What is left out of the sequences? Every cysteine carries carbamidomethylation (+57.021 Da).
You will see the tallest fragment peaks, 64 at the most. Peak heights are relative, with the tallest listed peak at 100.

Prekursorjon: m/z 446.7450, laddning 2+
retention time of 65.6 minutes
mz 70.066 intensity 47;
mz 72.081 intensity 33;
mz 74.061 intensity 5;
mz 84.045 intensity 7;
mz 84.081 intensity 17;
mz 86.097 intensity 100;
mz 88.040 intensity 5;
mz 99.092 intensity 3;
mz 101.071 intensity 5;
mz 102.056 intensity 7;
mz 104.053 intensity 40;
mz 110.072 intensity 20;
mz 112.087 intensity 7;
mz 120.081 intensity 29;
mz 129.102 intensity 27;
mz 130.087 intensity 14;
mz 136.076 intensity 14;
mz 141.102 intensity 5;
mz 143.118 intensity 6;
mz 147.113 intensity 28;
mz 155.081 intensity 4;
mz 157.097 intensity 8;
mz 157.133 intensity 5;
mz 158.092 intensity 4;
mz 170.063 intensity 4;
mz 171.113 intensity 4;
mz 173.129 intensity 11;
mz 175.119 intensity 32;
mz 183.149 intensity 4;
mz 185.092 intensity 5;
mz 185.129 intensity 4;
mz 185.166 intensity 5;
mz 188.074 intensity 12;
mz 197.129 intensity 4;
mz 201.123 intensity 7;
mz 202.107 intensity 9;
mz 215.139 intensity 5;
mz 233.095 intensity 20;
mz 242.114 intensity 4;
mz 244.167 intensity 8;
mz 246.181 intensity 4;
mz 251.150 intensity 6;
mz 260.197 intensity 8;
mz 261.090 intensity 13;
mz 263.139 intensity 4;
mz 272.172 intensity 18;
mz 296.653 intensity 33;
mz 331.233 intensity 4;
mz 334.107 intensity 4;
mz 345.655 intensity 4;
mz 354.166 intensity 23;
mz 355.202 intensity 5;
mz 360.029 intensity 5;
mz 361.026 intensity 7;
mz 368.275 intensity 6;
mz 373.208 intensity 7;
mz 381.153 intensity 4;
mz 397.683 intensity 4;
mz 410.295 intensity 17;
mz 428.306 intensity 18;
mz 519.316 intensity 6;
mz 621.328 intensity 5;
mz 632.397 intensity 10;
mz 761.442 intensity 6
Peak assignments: 147.113 -> y1 +K, 260.197 -> y2 +I, 331.233 -> y3 +A, 519.316 -> y5 +ST, 632.397 -> y6 +L, 761.442 -> y7 +E, 261.090 -> b2 +ME, 129.102 -> y1-H2O, 130.087 -> y1-NH3, 233.095 -> a2, 373.208 -> internal-LSTA, 74.061 -> imm T, 84.045 -> imm E-H2O, 84.081 -> imm K-NH3, 86.097 -> imm L/I, 102.056 -> imm E, 104.053 -> imm M
Proposed sequence: MELSTAIK
Reliability: 0.98
Mods: none
Precursor neutral mass: 891.475 Da
Residues whose order the peaks leave open: S4-T5

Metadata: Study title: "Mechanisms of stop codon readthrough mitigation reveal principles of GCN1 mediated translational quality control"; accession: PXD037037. The study covers Caenorhabditis elegans and Homo sapiens. Digestion of the proteins employed trypsin. The mass spectrometer used was Q Exactive HF, with HCD as the fragmentation method.